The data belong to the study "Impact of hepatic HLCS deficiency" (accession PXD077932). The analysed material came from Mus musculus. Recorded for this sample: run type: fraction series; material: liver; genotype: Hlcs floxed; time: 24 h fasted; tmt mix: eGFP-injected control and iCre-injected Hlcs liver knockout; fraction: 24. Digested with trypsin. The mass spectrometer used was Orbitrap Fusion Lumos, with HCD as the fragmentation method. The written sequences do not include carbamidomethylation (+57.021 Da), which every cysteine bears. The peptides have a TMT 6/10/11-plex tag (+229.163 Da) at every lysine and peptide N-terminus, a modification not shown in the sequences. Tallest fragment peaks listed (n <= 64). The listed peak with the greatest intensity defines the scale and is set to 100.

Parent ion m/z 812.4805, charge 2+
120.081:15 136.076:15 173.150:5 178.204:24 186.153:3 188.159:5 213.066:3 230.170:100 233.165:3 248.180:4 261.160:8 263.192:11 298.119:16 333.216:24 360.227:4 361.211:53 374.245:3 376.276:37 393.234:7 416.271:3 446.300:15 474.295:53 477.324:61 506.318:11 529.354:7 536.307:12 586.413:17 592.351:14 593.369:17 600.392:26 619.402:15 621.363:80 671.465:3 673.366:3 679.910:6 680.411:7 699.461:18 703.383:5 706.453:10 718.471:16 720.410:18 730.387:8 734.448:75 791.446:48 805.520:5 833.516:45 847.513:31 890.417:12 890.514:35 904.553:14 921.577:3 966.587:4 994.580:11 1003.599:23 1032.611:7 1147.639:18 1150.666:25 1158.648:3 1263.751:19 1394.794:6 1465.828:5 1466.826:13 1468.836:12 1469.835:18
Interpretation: MLFLVAQDTK
Estimated confidence: 99%
PTMs: only the fixed ones
Chemical formula: C69[13C]8H128N14[15N]2O19S
Share of listed intensity explained: 70%
Residues the ladder does not order: none
Fragment matches:
120.081 → Imm-F
230.170 → tag ion
233.165 → int(LF-CO)
261.160 → int(LF)
333.216 → a1
360.227 → int(FLV)
361.211 → b1
374.245 → int(LFL)
376.276 → y1
446.300 → a2
474.295 → b2
477.324 → y2
592.351 → y3
593.369 → a3
621.363 → b3
703.383 → y4-NH3
706.453 → a4
720.410 → y4
734.448 → b4
791.446 → y5
805.520 → a5
833.516 → b5
890.514 → y6
904.553 → b6
1003.599 → y7
1032.611 → b7
1147.639 → b8
1150.666 → y8
1263.751 → y9